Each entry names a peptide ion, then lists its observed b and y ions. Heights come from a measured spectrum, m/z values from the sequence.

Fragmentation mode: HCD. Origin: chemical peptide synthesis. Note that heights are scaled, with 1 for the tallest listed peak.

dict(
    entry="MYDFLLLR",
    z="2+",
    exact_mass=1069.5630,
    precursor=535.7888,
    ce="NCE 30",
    masses=[776.466,939.530,661.440,514.371,401.287,410.138,295.111,175.119,288.203,557.206],
    heights=[1.00,0.44,0.32,0.17,0.14,0.14,0.12,0.10,0.06,0.01],
    assignment=["y6","y7","y5","y4","y3","b3","b2","y1","y2","b4"]
)

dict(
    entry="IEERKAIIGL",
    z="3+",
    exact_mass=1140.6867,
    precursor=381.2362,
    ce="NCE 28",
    masses=[132.102,514.809,189.123,727.410,840.494,420.751,243.134,505.803,364.208,450.287,656.373,302.207,477.293,528.278,385.766],
    heights=[1.00,0.80,0.72,0.54,0.52,0.28,0.26,0.25,0.22,0.17,0.09,0.07,0.03,0.03,0.01],
    assignment=["y1","y9++","y2","b6","b7","b7++","b2","b9++","b6++","y8++","b5","y3","b8++","b4","y7++"]
)

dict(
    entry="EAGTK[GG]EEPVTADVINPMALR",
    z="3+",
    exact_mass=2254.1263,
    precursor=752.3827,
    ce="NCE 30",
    masses=[701.376,814.460,587.333,1028.556,913.529,1200.641,671.810,859.379,1055.500,1099.593,294.170,175.119,1342.612,201.087,578.778,730.337,359.240,288.203,490.281,601.294,614.296,721.344,1441.681,351.192,528.254,984.473,1156.548,478.720,698.884,956.432,258.108,359.156,1227.585,1396.762,407.734],
    heights=[1.00,1.00,0.89,0.43,0.22,0.21,0.20,0.20,0.19,0.19,0.14,0.10,0.10,0.07,0.07,0.07,0.06,0.05,0.05,0.05,0.05,0.05,0.05,0.04,0.04,0.04,0.04,0.03,0.03,0.03,0.02,0.02,0.02,0.02,0.01],
    assignment=["y6","y7","y5","y9","y8","y11","b12++","b7","b9","y10","y5++","y1","b12","b2","b10++","b6","y3","y2","y4","b5","b11++","b13++","b13","y6++","b9++","b18++","b10","b8++","y13++","b8","b3","b4","b11","y13","y7++"]
)

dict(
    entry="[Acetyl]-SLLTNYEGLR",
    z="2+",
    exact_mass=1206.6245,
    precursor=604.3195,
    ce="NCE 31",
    masses=[852.421,751.373,243.134,356.218,474.267,637.330,965.505,345.224,175.119,457.266,483.256,288.203,426.714],
    heights=[1.00,0.39,0.25,0.21,0.21,0.18,0.18,0.17,0.10,0.09,0.03,0.02,0.02],
    assignment=["y7","y6","b2","b3","y4","y5","y8","y3","y1","b4","y8++","y2","y7++"]
)

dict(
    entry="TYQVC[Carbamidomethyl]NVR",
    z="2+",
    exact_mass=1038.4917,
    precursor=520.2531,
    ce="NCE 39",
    masses=[775.388,647.329,548.261,175.119,265.118,388.230,274.187,938.451,274.634,393.177],
    heights=[1.00,0.93,0.88,0.87,0.71,0.20,0.14,0.07,0.03,0.03],
    assignment=["y6","y5","y4","y1","b2","y3","y2","y7","y4++","b3"]
)